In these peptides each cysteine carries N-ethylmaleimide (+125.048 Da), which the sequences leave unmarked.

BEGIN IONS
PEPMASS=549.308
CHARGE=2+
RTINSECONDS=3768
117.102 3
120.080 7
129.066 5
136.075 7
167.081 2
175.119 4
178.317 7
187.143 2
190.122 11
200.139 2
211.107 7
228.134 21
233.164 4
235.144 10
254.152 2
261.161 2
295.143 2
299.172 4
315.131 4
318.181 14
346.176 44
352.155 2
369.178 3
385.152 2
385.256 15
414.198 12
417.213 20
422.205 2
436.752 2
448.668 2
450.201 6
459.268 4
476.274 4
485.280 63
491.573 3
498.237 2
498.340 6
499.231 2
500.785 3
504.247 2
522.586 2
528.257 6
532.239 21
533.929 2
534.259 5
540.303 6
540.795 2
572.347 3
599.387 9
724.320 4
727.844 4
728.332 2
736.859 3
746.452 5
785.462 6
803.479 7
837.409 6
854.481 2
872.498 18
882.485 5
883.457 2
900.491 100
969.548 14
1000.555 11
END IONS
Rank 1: GAPS[Dehydrated]GFTIPIR - high
PTMs: dehydration on S4 | Formula: C51H80N14O13 | Explained intensity: 32% | Bonds covered: 8 of 10 | Observed mass: 1096.601 Da | Residues whose order the peaks leave open: G1-A2, P9-I10
Annotated peaks: y9 2+ (485.280) | y8 (872.498) | y3 (385.256) | y9 (969.548) | y5 (599.387) | immonium F (120.080) | y7 (803.479) | y4 (498.340) | y7-H2O (785.462) | parent-H2O 2+ (540.303) | b2 (129.066) | y6 (746.452) | y9-H2O 2+ (476.274) | y1 (175.119) | b4 (295.143) | y8 2+ (436.752) | b6 (499.231) | y8-H2O (854.481) | parent-NH3 2+ (540.795)

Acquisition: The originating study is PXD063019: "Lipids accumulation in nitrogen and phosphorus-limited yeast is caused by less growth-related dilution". The study covers Yarrowia lipolytica and Rhodotorula toruloides. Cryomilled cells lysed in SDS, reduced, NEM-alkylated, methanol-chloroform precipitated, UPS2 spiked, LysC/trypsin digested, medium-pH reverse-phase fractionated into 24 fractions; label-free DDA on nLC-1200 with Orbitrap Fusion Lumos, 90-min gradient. Sample details: strain: IFO0880; material: cells; method: label-free data-dependent acquisition, Orbitrap Fusion Lumos. The protease here was trypsin. The fragments were produced by HCD.